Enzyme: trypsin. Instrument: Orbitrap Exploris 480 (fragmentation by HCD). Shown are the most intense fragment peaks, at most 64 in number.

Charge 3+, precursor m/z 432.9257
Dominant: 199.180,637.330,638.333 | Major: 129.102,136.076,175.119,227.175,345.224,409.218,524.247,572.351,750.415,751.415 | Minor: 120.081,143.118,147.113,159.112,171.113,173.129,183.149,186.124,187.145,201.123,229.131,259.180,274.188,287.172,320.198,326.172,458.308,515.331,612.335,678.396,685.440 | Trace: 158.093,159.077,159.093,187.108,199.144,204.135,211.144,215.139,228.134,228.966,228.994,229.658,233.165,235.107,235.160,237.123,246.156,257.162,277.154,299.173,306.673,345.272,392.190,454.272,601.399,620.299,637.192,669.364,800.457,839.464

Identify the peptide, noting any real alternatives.
TGKPIDLGGLAVR
Est. probability: 0.99
Next best: n/a

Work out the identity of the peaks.
158.09	y1-NH3
159.08	b2
175.12	y1
228.13	internal-LGG
229.66	y4++
257.16	y2-NH3
259.18	a3
274.19	y2
287.17	b3
299.17	internal-GGLA
306.67	b6++
326.17	internal-PID
345.22	y3
458.31	y4
515.33	y5
572.35	y6
612.34	b6
685.44	y7
800.46	y8
839.46	b9